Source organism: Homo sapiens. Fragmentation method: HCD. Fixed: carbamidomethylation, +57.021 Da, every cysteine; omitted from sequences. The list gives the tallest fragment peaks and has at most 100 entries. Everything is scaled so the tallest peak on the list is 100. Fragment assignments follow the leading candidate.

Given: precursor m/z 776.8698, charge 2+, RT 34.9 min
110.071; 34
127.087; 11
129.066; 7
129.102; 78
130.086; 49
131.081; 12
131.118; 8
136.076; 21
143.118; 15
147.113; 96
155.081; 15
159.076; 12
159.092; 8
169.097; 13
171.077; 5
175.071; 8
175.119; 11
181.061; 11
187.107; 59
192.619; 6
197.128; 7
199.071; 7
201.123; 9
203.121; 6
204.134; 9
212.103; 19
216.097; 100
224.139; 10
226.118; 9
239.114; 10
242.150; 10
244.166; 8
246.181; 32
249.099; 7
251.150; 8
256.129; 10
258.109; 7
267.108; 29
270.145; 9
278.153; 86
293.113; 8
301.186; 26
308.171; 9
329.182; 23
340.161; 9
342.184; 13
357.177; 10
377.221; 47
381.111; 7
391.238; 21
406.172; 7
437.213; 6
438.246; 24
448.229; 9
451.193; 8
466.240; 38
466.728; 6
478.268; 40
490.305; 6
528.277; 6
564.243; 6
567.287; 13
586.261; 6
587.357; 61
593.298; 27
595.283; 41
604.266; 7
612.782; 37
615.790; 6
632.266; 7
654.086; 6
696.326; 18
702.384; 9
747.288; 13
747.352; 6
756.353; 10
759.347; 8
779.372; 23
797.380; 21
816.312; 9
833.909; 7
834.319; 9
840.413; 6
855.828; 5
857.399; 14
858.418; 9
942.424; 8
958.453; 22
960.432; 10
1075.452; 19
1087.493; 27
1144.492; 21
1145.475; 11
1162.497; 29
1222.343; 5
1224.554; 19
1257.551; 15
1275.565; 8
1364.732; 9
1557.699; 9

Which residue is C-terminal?
That is lysine (K).

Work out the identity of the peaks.
| m/z | ion |
|---|---|
| 110.071 | Imm-H |
| 129.066 | int(AG) |
| 129.102 | y1-H2O |
| 130.086 | y1-NH3 |
| 131.081 | a2 |
| 136.076 | Imm-Y |
| 147.113 | y1 |
| 159.076 | b2 |
| 201.123 | int(SI) |
| 216.097 | b3 |
| 239.114 | int(HE-CO) |
| 242.150 | int(AGI) |
| 249.099 | int(HE-H2O) |
| 251.150 | int(IH) |
| 267.108 | int(HE) |
| 278.153 | y2 |
| 301.186 | a4 |
| 308.171 | int(GIH) |
| 329.182 | b4 |
| 391.238 | y3 |
| 437.213 | int(GIHE) |
| 438.246 | a5 |
| 448.229 | b5-H2O |
| 466.240 | b5 |
| 478.268 | y4 |
| 567.287 | a6 |
| 593.298 | y5 |
| 595.283 | b6 |
| 604.266 | y10-NH3 2+ |
| 612.782 | y10 2+ |
| 696.326 | b7 |
| 756.353 | y6 |
| 779.372 | b8-H2O |
| 797.380 | b8 |
| 857.399 | y7 |
| 942.424 | b9-H2O |
| 958.453 | y8 |
| 960.432 | b9 |
| 1087.493 | y9 |
| 1144.492 | b11-H2O |
| 1145.475 | b11-NH3 |
| 1162.497 | b11 |
| 1224.554 | y10 |

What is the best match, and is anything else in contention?
- SAGIHETTYN(+0.98)SIMK, probability 99%

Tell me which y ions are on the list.
y1, y2, y3, y4, y5, y6, y7, y8, y9 and y10.

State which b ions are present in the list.
b2, b3, b4, b5, b6, b7, b8, b9 and b11.

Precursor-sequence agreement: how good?
m/z (calc) = 776.8692; error = +0.7 ppm.